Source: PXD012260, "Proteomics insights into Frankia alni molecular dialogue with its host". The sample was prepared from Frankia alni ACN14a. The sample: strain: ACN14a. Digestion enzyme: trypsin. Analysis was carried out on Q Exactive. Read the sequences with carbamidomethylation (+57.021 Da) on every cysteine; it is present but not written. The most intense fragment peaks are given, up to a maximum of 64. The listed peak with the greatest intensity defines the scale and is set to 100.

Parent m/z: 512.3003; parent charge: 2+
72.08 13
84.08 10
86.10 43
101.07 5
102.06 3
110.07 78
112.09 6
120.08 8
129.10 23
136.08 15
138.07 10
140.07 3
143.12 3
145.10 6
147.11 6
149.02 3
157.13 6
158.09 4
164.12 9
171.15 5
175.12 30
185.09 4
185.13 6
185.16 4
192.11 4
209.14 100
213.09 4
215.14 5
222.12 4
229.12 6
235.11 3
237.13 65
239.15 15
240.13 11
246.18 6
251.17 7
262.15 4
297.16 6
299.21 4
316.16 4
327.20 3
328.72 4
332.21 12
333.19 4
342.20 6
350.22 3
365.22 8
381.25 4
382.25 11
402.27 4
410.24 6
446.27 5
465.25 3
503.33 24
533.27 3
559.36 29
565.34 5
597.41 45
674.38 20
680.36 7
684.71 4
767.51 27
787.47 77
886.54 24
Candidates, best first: {"HVIDLIASR": 0.99}
Mass error: -1.2 ppm
Share of listed intensity explained: 61%
Backbone bonds with an ion: 8 of 8
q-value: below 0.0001
From protein: NDP-hexose 3-C-methyltransferase protein (FRAAL6253, Q0RCE9)
Position in protein: 117-125
Ions assigned:
V immonium 72.08
L/I immonium 86.10
H immonium 110.07
R-NH3 immonium 112.09
internal IA-CO 157.13
y1-NH3 158.09
y1 175.12
internal IA 185.13
a2 209.14
internal ID 229.12
b2 237.13
y2 262.15
y3-NH3 316.16
b3-H2O 332.21
y3 333.19
internal IDL 342.20
b3 350.22
y4 446.27
b4 465.25
y5 559.36
y6 674.38
y7 787.47
y8 886.54